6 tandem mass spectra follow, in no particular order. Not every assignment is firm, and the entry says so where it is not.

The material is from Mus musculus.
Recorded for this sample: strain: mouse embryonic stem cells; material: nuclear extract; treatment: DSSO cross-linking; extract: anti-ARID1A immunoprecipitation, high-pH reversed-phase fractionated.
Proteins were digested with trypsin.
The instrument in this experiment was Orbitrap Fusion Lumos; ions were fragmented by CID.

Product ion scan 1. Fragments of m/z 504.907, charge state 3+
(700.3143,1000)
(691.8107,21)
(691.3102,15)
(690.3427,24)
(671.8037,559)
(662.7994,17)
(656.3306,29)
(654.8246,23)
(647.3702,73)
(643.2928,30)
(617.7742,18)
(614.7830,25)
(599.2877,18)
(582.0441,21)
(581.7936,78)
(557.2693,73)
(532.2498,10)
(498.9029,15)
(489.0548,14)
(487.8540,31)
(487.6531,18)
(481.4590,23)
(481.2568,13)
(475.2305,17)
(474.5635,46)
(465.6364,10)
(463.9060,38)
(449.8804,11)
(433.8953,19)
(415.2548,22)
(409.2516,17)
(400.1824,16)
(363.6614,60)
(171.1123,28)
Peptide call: IGGGDTTEHIQTHF
Confidence: 0.80
Other candidates: LGGGDTTEHIQTHF (prob. 0.05)
Observed mass: 1511.699 Da
Marked peaks under the best match:
532.2498	y4
557.2693	y9 2+
614.7830	y10 2+
643.2928	y11 2+
671.8037	y12 2+
700.3143	y13 2+
171.1123	b2
400.1824	b5
662.7994	y12-H2O 2+
691.3102	y13-H2O 2+
498.9029	precursor-H2O 3+
691.8107	y13-H2O 2+ isotope

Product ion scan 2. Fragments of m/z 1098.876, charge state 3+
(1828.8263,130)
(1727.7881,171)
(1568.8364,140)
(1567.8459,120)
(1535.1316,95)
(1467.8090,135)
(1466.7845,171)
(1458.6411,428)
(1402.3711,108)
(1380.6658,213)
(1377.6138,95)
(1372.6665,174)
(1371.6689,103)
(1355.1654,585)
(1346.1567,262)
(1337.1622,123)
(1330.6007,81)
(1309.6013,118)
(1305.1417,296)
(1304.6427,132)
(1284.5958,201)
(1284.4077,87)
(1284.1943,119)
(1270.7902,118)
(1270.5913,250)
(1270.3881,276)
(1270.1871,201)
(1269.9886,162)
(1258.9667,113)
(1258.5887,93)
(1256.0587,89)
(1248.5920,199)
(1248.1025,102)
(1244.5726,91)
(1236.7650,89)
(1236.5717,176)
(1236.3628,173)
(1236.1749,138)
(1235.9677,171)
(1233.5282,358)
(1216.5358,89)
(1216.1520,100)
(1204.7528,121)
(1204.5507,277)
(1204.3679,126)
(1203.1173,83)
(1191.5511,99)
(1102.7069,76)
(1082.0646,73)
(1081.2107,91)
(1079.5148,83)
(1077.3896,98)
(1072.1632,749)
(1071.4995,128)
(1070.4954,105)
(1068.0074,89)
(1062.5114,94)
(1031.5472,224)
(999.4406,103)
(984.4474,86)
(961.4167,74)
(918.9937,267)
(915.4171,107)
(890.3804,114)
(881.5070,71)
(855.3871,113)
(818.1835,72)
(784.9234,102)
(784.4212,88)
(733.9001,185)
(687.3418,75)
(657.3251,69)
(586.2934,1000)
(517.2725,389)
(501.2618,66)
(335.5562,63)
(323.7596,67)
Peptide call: FGAMGGGGPSAAGGGTPQPTATPTLNQLLTS(-h2o)PSSAR
Confidence: 0.40
Other candidates: other (prob. 0.60)
Observed mass: 3293.606 Da
Marked peaks:
517.2725	y5
586.2934	y6
687.3418	y7
1466.7845	y14
733.9001	y14 2+
1567.8459	y15
784.4212	y15 2+
918.9937	y18 2+
1031.5472	y20 2+
1082.0646	y21 2+
1203.1173	y25 2+
890.3804	b11
961.4167	b12
1233.5282	b16
1458.6411	b18
1727.7881	b21
1828.8263	b22
784.9234	y15 2+ isotope
1568.8364	y15 isotope

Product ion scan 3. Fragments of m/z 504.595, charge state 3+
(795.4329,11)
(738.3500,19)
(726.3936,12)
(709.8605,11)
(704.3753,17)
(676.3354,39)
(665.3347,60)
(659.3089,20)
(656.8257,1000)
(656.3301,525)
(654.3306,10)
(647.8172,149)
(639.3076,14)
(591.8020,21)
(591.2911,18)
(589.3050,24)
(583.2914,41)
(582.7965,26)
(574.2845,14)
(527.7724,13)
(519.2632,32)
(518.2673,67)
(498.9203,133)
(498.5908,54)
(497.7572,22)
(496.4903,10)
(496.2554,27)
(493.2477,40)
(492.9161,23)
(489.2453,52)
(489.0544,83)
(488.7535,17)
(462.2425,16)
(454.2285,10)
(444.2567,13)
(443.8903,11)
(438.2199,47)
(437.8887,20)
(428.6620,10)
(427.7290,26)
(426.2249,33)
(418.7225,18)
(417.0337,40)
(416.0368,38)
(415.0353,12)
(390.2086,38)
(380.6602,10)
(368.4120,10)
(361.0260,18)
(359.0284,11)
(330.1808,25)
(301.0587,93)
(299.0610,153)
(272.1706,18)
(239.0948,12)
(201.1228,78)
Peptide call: unknown
Observed mass: 1510.763 Da

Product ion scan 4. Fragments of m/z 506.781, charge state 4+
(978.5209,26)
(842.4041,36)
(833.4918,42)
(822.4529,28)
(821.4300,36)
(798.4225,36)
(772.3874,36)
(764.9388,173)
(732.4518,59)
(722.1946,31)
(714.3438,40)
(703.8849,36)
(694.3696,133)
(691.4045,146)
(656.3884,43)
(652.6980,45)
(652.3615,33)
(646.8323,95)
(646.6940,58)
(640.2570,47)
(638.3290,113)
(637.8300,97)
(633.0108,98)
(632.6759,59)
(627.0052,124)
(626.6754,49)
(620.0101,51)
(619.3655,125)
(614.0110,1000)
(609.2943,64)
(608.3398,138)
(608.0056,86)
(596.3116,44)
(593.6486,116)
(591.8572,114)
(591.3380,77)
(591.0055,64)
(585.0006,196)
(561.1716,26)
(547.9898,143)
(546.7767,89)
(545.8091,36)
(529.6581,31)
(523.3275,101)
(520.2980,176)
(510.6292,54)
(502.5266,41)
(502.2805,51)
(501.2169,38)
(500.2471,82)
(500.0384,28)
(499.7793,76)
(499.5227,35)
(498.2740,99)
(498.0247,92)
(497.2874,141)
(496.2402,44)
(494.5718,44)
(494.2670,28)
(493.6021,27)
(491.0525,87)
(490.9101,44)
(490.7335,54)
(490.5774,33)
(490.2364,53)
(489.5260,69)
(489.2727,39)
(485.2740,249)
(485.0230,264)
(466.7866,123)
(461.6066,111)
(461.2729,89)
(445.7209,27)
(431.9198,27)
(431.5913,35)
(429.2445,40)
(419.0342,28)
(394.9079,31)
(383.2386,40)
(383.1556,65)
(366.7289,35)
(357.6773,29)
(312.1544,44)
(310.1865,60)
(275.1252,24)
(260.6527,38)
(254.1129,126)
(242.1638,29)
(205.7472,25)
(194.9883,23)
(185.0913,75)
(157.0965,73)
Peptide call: SPS(-h2o)ELFAQHIVTIVHHVK
Confidence: 0.50
Other candidates: SPSE(-h2o)LFAQHIVTIVHHVK (prob. 0.30); other (prob. 0.20)
Observed mass: 2023.095 Da
Marked peaks under the best match:
383.2386	y3
520.2980	y4
260.6527	y4 2+
619.3655	y5
310.1865	y5 2+
732.4518	y6
366.7289	y6 2+
833.4918	y7
466.7866	y8 2+
523.3275	y9 2+
591.8572	y10 2+
394.9079	y10 3+
691.4045	y12 2+
461.2729	y12 3+
764.9388	y13 2+
547.9898	y14 3+
591.0055	y15 3+
614.0110	y16 3+
485.0230	y17 4+
185.0913	b2
254.1129	b3
383.1556	b4
496.2402	b5
714.3438	b7
842.4041	b8
490.2364	b9 2+
546.7767	b10 2+
596.3116	b11 2+
646.8323	b12 2+
593.6486	b16 3+
626.6754	b17 3+
637.8300	b12-H2O 2+
694.3696	b13-H2O 2+
157.0965	a2
502.2805	precursor-H2O 4+
502.5266	precursor-NH3 4+
275.1252	int(HH)
312.1544	int(S(-h2o)EL)
461.6066	y12 3+ isotope
485.2740	y17 4+ isotope
490.7335	b9 2+ isotope
591.3380	y15 3+ isotope
638.3290	b12-H2O 2+ isotope

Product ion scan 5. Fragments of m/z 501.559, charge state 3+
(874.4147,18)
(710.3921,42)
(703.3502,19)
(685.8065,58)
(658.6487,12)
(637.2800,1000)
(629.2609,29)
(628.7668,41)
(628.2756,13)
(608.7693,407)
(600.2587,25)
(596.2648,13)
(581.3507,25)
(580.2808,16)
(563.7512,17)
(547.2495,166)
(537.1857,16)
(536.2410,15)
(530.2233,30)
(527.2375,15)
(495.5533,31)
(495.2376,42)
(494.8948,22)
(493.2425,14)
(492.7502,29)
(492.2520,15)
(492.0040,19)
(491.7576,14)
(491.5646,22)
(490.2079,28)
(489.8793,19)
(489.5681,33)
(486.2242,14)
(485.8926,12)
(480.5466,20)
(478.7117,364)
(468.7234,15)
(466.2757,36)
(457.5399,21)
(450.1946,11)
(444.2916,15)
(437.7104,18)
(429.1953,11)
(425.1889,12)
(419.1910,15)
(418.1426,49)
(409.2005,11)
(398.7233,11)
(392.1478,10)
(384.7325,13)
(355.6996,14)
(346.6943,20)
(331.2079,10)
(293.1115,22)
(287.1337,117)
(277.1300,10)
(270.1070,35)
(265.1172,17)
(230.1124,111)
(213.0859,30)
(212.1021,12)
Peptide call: MAHASMGNRPYGPN
Confidence: 0.99
Observed mass: 1501.655 Da | Stretches of unproven order: M1-M6
Marked peaks:
230.1124	y2
287.1337	y3
450.1946	y4
547.2495	y5
703.3502	y6
409.2005	y7 2+
874.4147	y8
437.7104	y8 2+
478.7117	b9 2+
527.2375	b10 2+
608.7693	b11 2+
637.2800	b12 2+
685.8065	b13 2+
212.1021	y2-H2O
213.0859	y2-NH3
270.1070	y3-NH3
530.2233	y5-NH3
429.1953	y8-NH3 2+
392.1478	b8-NH3 2+
600.2587	b11-NH3 2+
628.2756	b12-H2O 2+
628.7668	b12-NH3 2+
495.5533	precursor-H2O 3+

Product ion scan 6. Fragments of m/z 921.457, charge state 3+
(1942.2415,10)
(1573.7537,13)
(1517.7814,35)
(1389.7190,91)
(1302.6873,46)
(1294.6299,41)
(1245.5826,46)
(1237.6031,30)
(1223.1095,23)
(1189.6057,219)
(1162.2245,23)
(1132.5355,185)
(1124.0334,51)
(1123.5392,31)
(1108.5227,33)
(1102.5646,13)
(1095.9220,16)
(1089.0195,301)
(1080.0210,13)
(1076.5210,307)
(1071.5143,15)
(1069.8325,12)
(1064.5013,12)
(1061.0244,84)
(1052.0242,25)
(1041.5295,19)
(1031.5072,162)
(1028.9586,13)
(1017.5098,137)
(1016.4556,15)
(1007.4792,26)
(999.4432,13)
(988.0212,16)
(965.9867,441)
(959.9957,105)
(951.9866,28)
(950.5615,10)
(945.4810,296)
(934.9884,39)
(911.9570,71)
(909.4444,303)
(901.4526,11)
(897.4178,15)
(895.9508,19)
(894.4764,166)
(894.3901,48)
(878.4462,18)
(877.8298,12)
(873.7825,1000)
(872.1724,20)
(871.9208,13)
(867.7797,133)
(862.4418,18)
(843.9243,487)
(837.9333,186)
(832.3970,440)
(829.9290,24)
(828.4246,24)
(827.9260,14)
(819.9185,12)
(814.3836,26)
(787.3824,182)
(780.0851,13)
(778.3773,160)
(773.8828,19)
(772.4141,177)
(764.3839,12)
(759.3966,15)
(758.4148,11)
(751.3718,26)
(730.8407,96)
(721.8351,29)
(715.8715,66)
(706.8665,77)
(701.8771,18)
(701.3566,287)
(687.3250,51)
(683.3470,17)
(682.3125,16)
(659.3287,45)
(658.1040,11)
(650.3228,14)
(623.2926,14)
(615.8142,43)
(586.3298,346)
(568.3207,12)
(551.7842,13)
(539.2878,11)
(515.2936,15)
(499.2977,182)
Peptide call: (fo)-DPGEVRPDITHQSLLMLMDSPLNR
Confidence: 0.35
Other candidates: other (prob. 0.65)
Observed mass: 2761.349 Da
Marked peaks:
499.2977	y4
586.3298	y5
701.3566	y6
832.3970	y7
945.4810	y8
1076.5210	y9
1189.6057	y10
1302.6873	y11
1389.7190	y12
1517.7814	y13
759.3966	y13 2+
827.9260	y14 2+
878.4462	y15 2+
934.9884	y16 2+
873.7825	y23 3+
682.3125	b6
894.3901	b8
1007.4792	b9
1108.5227	b10
1245.5826	b11
623.2926	b11 2+
687.3250	b12 2+
730.8407	b13 2+
1573.7537	b14
787.3824	b14 2+
843.9243	b15 2+
909.4444	b16 2+
965.9867	b17 2+
1031.5072	b18 2+
1089.0195	b19 2+
1132.5355	b20 2+
1237.6031	b22 2+
1294.6299	b23 2+
568.3207	y5-H2O
683.3470	y6-H2O
814.3836	y7-H2O
721.8351	b13-H2O 2+
778.3773	b14-H2O 2+
1080.0210	b19-H2O 2+
1123.5392	b20-H2O 2+
828.4246	y14 2+ isotope
1124.0334	b20-H2O 2+ isotope